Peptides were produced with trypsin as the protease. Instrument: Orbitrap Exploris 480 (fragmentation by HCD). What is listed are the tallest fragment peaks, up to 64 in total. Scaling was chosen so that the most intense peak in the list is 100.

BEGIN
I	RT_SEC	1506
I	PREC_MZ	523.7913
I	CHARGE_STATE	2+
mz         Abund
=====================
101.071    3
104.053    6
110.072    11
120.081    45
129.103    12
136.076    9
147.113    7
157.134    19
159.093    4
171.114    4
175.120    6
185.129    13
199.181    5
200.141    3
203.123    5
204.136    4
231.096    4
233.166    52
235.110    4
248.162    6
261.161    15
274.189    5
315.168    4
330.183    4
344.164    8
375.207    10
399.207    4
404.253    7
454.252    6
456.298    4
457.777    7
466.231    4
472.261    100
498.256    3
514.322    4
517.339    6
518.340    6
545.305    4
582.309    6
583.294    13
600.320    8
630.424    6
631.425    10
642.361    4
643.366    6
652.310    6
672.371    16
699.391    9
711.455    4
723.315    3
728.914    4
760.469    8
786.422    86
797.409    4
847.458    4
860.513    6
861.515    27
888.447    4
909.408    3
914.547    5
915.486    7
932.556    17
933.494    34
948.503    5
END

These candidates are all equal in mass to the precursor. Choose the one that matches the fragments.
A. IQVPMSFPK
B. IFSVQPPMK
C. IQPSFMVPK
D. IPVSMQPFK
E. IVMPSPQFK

Select B (IFSVQPPMK).

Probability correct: 99%
Peaks accounted for: 147.113 -> y1 | 375.207 -> y3 | 472.261 -> y4 | 600.320 -> y5 | 699.391 -> y6 | 786.422 -> y7 | 933.494 -> y8 | 261.161 -> b2 | 672.371 -> b6 | 129.103 -> y1-H2O | 454.252 -> y4-H2O | 583.294 -> y5-NH3 | 915.486 -> y8-H2O | 330.183 -> b3-H2O | 233.166 -> a2 | 235.110 -> internal FS | 315.168 -> internal SVQ | 101.071 -> imm(Q) | 104.053 -> imm(M) | 120.081 -> imm(F)
Further peaks fit a co-eluting peptide: IATELLGVTK (2+, m/z 522.82): 185.129 -> b2 | 248.162 -> y2 | 404.253 -> y4 | 517.339 -> y5 | 630.424 -> y6 | 860.513 -> y8